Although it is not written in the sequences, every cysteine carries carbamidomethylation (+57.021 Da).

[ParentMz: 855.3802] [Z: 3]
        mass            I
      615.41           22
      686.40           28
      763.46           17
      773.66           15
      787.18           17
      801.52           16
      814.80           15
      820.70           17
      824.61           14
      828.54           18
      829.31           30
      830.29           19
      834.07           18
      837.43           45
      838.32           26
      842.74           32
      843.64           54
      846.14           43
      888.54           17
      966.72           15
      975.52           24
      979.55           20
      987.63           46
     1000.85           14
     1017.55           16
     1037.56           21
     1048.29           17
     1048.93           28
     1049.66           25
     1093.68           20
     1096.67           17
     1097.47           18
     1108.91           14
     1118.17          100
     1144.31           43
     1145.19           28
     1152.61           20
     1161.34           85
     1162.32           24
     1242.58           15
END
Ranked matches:
* DLTPSTSYTFEFTGESDAGEGQPK (prob. 0.90)
Mods: none
Chemical formula: C111H162N26O44
Calculated mass: 2563.1238 Da
Matched intensity: 30%
Bonds covered: 7 of 23
Precursor neutral mass: 2563.119 Da
What each peak is: {"y_21++": 1118.17, "b_22++": 1161.34, "y_7": 686.40, "y_18++ or b_18++": 975.52, "y_6 or b_6": 615.41, "y_9": 888.54, "y_10": 1017.55, "y_8": 801.52, "b_11": 1242.58}

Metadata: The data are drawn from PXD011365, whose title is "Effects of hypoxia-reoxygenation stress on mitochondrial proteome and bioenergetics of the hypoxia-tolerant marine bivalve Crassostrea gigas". The sample was obtained from Magallana gigas. Sample details: material: gill mitochondria; extract: phosphoprotein-enriched mitochondrial proteins. The proteins had been digested by trypsin. The fragment scans are low resolution (about ±0.5 m/z).